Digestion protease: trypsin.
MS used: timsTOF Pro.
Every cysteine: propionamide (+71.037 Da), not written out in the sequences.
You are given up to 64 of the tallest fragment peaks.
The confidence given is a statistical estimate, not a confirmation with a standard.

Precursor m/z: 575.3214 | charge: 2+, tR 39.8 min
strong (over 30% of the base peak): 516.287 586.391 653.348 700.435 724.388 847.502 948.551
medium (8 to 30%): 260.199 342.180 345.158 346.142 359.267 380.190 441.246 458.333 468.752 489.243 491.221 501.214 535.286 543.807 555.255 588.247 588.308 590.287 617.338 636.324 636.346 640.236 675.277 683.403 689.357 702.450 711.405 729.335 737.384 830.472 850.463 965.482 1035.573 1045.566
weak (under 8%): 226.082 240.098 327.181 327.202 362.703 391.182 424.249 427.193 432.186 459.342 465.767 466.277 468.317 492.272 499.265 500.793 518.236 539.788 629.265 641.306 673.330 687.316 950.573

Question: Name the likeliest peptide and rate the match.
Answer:
1. NSTFNQVVLK (secure)

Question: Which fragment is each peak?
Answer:
y2 260.20
internal QVV 327.20
y3 359.27
b4-H2O 432.19
internal NQVV 441.25
y4 458.33
internal FNQV 489.24
internal TFNQ 491.22
y5 586.39
b6-NH3 675.28
y6-NH3 683.40
y6 700.44
y7-NH3 830.47
y7 847.50
y8 948.55
y9 1035.57

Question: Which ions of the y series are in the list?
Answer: y2, y3, y4, y5, y6, y7, y8 and y9.

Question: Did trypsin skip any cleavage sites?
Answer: None were missed.

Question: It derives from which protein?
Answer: Large ribosomal subunit protein eL18 (RPL18, Q07020), residues 40 to 49.